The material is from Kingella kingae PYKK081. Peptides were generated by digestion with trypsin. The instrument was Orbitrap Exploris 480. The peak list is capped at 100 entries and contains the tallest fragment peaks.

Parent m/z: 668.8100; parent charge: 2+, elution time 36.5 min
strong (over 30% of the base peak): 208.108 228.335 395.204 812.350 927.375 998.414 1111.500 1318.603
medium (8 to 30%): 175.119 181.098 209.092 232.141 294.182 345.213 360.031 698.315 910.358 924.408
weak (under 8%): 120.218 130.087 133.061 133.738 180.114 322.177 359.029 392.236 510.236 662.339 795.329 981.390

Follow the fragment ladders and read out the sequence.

Precursor (2+) at m/z 668.8100: neutral mass 1335.605 Da.

y series, reading in from the C-terminus, initial value water plus a proton (19.018):
y1 175.119: +156.101 = R
y2 232.141: +57.022 = G
y3 395.204: +163.063 = Y
y4 510.236: +115.032 = D
y6 698.315: +188.079 = maybe G + M, or S + T; order not shown
y7 812.350: +114.035 = N
y8 927.375: +115.025 = D
y9 998.414: +71.039 = A
y10 1111.500: +113.086 = L/I
The whole peptide (MH+) lies 225.11 above the last y ion, matching maybe P + Q; order not shown

Putting the steps together: (225.11 Da)LADN(188.079 Da)DYGR. This is not a full sequence. Mass does not tell L from I, so L stands for either.

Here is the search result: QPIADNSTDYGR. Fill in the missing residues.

QP weighs 225.111, for the gap of 225.11.
ST weighs 188.080, for the gap of 188.079.
Total: 1335.606 Da calculated, 1335.605 Da from the precursor.

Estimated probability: 0.99
Interpreted peaks:
927.38 y8
998.41 y9
1111.50 y10
395.20 y3
208.11 b2-H2O
812.35 y7
924.41 b9-H2O
209.09 b2-NH3
698.32 y6
910.36 y8-NH3
232.14 y2
175.12 y1
322.18 b3-NH3
795.33 y7-NH3
510.24 y4
981.39 y9-NH3
392.24 b4-H2O